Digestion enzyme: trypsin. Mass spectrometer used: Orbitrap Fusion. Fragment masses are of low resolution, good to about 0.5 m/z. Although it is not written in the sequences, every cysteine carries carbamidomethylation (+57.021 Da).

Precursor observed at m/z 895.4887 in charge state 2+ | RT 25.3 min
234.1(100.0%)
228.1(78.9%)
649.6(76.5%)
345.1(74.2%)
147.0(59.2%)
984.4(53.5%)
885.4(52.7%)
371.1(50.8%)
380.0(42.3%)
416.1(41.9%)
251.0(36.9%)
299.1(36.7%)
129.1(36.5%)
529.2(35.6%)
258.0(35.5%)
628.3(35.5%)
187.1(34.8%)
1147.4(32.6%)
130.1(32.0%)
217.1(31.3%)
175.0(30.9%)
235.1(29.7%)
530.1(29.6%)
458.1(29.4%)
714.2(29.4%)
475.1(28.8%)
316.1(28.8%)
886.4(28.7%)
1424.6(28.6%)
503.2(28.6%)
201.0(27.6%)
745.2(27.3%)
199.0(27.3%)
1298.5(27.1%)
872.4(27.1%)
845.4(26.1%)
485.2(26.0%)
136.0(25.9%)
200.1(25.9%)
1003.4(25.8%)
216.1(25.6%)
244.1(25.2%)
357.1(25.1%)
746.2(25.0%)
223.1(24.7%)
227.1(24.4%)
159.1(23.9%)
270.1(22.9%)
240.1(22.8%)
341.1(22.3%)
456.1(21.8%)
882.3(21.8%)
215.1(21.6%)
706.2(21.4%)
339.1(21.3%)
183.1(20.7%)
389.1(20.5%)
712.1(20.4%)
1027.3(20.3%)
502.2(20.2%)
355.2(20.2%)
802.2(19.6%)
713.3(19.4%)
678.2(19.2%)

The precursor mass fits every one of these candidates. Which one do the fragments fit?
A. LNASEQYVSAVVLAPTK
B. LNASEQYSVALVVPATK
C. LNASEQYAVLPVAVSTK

Best fit: A

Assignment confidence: secure
Peak identities:
mz,ion
147.0,y1+
345.1,y3+
416.1,y4+
529.2,y5+
628.3,y6+
885.4,y9+
984.4,y10+
1147.4,y11+
228.1,b2+
299.1,b3+
129.1,y1-H2O+
136.0,immonium Y